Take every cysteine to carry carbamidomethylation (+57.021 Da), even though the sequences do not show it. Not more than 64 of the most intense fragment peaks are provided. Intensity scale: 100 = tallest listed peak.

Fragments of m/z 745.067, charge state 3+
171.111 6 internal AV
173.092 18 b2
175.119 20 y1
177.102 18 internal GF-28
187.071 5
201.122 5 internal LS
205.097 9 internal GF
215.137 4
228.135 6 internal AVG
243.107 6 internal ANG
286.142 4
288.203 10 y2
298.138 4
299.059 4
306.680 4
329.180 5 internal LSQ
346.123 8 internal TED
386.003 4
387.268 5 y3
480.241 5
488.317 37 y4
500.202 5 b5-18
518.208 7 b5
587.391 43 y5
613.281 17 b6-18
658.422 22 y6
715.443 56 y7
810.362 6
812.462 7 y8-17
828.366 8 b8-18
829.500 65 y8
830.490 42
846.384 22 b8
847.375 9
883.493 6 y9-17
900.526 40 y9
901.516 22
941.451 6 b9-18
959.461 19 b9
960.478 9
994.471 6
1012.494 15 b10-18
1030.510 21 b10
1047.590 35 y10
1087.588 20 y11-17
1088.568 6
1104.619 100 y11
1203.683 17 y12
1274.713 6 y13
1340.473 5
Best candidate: TATEDLSQLAVGFANGAVTVIR
Estimated confidence: 99%
Mods: none | Intensity explained: 83% | Bond coverage: 16 of 21 | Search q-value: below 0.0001 | Protein's organism: Sordaria macrospora | Measured neutral mass: 2232.179 Da | Specificity: one end was not made by the enzyme

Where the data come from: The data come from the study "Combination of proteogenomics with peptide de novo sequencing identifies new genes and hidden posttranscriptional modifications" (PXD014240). Origin (species): Sordaria macrospora. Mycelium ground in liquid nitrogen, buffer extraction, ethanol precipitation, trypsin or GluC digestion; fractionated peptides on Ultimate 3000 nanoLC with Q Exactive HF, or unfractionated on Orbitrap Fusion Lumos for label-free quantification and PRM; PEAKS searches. Proteins were cut into peptides with trypsin.